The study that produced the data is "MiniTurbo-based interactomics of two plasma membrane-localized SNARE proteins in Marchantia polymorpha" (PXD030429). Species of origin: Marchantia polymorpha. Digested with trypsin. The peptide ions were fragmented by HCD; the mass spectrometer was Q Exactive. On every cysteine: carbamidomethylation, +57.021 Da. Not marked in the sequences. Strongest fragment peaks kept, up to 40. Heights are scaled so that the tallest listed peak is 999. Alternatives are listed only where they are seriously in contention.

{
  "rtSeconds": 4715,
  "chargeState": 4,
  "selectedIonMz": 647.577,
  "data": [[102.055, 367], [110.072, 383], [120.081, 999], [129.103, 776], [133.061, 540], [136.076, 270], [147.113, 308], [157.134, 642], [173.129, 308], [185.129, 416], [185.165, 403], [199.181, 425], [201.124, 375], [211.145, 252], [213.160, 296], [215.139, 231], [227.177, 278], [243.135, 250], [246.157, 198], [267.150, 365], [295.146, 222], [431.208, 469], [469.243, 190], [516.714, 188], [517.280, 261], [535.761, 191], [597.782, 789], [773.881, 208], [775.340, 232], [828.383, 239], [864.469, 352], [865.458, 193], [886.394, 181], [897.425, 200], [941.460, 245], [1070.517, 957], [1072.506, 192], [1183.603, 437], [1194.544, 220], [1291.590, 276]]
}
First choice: IAEFHTELELLPPEAHENPCIK [fairly confident, 90%]
Intensity explained: 67%
Bonds covered: 10 of 21
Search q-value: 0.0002
Organism: Marchantia polymorpha
Residues the ladder does not order: I1-A2, E3-E7, P13-A15, H16-N18, P19-I21
Identified fragments:
m/z 102.055: imm. E
m/z 110.072: imm. H
m/z 120.081: imm. F
m/z 129.103: y1-H2O
m/z 147.113: y1
m/z 157.134: a2
m/z 185.129: b2
m/z 199.181: int. LL-CO
m/z 211.145: int. LP
m/z 215.139: int. EL-CO
m/z 227.177: int. LL
m/z 243.135: int. EL
m/z 431.208: y11+++
m/z 517.280: y4
m/z 535.761: b9++
m/z 597.782: y10++
m/z 828.383: b7
m/z 897.425: y7
m/z 941.460: b8
m/z 1070.517: b9
m/z 1183.603: b10
m/z 1194.544: y10
m/z 1291.590: y11